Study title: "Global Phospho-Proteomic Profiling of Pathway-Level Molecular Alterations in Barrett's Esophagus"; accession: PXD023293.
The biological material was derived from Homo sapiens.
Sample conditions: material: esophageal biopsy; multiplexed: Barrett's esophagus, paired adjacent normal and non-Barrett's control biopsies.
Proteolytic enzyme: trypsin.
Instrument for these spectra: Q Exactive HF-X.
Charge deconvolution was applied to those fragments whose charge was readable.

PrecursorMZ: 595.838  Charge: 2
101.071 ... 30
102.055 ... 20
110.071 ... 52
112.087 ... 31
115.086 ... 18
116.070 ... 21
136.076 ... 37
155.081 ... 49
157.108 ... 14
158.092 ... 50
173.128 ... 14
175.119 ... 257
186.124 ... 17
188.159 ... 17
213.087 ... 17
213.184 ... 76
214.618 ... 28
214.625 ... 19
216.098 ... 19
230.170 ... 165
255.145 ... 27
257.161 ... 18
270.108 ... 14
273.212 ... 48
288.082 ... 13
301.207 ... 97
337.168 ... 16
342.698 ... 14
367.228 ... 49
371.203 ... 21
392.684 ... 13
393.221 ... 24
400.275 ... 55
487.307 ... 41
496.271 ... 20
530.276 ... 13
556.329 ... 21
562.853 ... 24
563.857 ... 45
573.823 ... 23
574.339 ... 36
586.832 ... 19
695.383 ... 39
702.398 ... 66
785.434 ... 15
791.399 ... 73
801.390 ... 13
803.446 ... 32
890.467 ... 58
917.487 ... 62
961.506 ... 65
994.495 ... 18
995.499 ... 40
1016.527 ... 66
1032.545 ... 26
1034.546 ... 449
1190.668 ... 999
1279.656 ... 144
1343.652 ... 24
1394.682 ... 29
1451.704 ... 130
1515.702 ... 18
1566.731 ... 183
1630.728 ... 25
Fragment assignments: 101.071 -> Imm-Q, 112.087 -> Imm-R-NH3, 157.108 -> y1-H2O, 158.092 -> y1-NH3, 175.119 -> y1, 230.170 -> tag ion, 257.161 -> y2-NH3, 273.212 -> a1, 301.207 -> b1, 371.203 -> y3-NH3, 400.275 -> b2, 487.307 -> b3, 556.329 -> b4-H2O, 574.339 -> b4, 586.832 -> precursor-H2O(2+), 702.398 -> b5, 785.434 -> b6-H2O, 791.399 -> y7, 803.446 -> b6, 890.467 -> y8, 917.487 -> b7, 1190.668 -> precursor
Peptide: [+229.1629]-AVSSQTNVR (99%)
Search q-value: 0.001
Protein match: Synemin (SYNM, O15061)
Position in protein: 418-426
Protein's organism: Homo sapiens
Order not shown by the fragments: none